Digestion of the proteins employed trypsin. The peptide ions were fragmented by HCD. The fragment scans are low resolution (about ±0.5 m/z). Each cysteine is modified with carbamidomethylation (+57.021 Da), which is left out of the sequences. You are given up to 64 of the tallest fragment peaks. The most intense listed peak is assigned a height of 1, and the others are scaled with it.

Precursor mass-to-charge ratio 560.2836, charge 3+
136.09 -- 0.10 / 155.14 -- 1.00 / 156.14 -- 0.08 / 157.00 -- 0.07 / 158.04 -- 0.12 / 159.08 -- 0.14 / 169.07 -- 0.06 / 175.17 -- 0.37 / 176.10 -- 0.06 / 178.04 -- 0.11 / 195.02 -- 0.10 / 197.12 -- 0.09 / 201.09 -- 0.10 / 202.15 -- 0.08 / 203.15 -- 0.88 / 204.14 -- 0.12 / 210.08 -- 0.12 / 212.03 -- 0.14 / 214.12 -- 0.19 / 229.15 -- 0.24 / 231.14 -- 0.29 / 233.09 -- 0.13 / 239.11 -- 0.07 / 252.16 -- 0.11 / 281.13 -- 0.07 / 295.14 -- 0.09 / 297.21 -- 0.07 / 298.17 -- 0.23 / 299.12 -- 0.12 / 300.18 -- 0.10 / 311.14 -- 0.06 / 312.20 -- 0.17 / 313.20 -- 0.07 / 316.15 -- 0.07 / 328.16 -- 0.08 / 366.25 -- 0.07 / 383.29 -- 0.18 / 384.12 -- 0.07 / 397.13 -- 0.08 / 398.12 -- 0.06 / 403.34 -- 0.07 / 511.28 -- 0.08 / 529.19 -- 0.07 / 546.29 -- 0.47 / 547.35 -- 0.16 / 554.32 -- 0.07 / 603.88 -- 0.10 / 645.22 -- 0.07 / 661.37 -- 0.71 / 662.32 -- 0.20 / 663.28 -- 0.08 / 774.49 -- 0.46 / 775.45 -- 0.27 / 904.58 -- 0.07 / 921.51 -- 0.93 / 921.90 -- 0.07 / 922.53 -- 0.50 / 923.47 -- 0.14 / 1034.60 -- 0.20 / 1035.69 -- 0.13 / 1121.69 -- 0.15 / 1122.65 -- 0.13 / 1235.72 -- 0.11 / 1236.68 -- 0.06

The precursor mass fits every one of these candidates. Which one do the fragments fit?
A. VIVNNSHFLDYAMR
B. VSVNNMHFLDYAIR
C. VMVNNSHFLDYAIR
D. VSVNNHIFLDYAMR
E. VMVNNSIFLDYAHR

E, i.e. VMVNNSIFLDYAHR. A count of matched b and y ions gives 3 for A, 3 for B, 6 for C, 2 for D and 13 for E.

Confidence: very high, 99%
What each peak is: y1 (175.17); y2 (312.20); y3 (383.29); y4 (546.29); y5 (661.37); y6 (774.49); y7 (921.51); y8 (1034.60); y9 (1121.69); y10 (1235.72); b2 (231.14); b6 (645.22); y2-NH3 (295.14); y3-NH3 (366.25); y7-NH3 (904.58); a2 (203.15); precursor-H2O³⁺ (554.32); imm Y (136.09); y4 13C (547.35); y5 13C (662.32); y6 13C (775.45); y8 13C (1035.69); y9 13C (1122.65); y10 13C (1236.68)